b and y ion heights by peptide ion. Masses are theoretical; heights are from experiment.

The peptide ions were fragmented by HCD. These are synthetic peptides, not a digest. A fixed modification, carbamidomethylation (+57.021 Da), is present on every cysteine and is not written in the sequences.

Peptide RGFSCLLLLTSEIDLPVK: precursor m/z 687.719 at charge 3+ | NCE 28
(947.513,100) (b8)
(834.429,97) (b7)
(1001.551,74) (y9)
(721.345,67) (b6)
(900.504,63) (y8)
(343.234,57) (y3)
(474.260,45) (b8++)
(684.429,44) (y6)
(1060.597,43) (b9)
(813.472,42) (y7)
(1114.635,40) (y10)
(530.802,32) (b9++)
(417.718,27) (b7++)
(456.318,27) (y4)
(147.113,25) (y1)
(571.345,25) (y5)
(581.326,16) (b10++)
(361.176,16) (b6++)

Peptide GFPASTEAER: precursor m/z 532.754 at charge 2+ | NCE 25
(430.709,100) (y8++)
(860.411,12) (y8)
(692.321,8) (y6)
(763.358,4) (y7)
(205.097,2) (b2)
(605.289,2) (y5)
(504.241,1) (y4)
(504.243,1) (y9++)
(302.150,1) (b3)
(375.199,1) (y3)
(373.187,1) (b4)
(175.119,1) (y1)
(460.219,1) (b5)

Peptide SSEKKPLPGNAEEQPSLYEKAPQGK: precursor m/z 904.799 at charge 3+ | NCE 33
(429.246,100) (y4)
(1217.652,90) (y11)
(971.979,52) (y18++)
(500.283,46) (y5)
(770.441,37) (b7)
(560.304,34) (b5)
(920.484,34) (y8)
(748.373,32) (b14++)
(609.330,32) (y11++)
(628.378,26) (y6)
(757.420,25) (y7)
(684.344,25) (b13++)
(204.134,24) (y2)
(619.822,23) (b12++)
(1077.047,22) (y20++)
(1495.739,18) (b14)
(1367.680,17) (b13)
(1120.600,16) (y10)
(1033.568,15) (y9)
(1238.638,12) (b12)
(1474.754,12) (y13)
(1109.595,11) (b11)
(175.071,11) (b2)
(432.209,10) (b4)
(840.415,9) (b16++)
(304.114,9) (b3)
(555.301,8) (b11++)
(1283.643,8) (b24++)
(560.803,7) (y10++)
(517.287,7) (y9++)
(332.193,6) (y3)
(147.113,6) (y1)
(923.453,6) (y17++)
(1028.521,5) (y19++)
(329.182,5) (b6++)
(460.745,5) (y8++)